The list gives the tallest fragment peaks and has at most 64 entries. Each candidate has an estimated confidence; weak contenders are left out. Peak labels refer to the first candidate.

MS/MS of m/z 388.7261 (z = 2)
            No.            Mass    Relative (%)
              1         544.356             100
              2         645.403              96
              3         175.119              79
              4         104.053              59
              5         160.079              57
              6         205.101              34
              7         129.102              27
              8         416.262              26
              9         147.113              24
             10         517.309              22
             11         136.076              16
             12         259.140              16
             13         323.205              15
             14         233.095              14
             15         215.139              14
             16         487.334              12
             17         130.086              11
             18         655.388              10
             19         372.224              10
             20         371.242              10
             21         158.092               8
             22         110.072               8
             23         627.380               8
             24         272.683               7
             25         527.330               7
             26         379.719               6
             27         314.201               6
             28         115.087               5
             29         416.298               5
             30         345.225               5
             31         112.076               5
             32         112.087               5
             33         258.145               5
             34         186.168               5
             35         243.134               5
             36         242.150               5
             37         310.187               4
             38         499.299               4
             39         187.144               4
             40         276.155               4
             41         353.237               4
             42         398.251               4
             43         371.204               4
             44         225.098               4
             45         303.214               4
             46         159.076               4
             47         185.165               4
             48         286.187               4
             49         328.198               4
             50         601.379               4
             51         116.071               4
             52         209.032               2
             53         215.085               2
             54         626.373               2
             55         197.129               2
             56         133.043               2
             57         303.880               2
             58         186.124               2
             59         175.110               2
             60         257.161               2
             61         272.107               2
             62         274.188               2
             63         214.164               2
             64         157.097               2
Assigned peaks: 147.113 y1 | 303.214 y2 | 416.298 y3 | 487.334 y4 | 544.356 y5 | 272.683 y5++ | 645.403 y6 | 323.205 y6++ | 233.095 b2 | 129.102 y1-H2O | 130.086 y1-NH3 | 286.187 y2-NH3 | 527.330 y5-NH3 | 314.201 y6-H2O++ | 215.085 b2-H2O | 272.107 b3-H2O | 205.101 a2 | 379.719 precursor-H2O++ | 159.076 int TG | 242.150 int GAI | 398.251 int GAIR | 104.053 immonium M | 112.087 immonium R-NH3
Best match: MTGAIRK
Estimated probability: 99%
Theoretical neutral mass: 775.4374 Da | Explained intensity: 54% | Cleavages seen: 6 of 6 | Species: Homo sapiens | Precursor neutral mass: 775.438 Da | Residues the ladder does not order: none

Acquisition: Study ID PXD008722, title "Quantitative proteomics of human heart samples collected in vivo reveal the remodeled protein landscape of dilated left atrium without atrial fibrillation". The biological material was derived from Homo sapiens. Sample details: material: right atrium biopsy; clinical group: mitral valve regurgitation; fraction: 1. Proteolysis: trypsin. The instrument was Q Exactive, and the fragmentation method was HCD.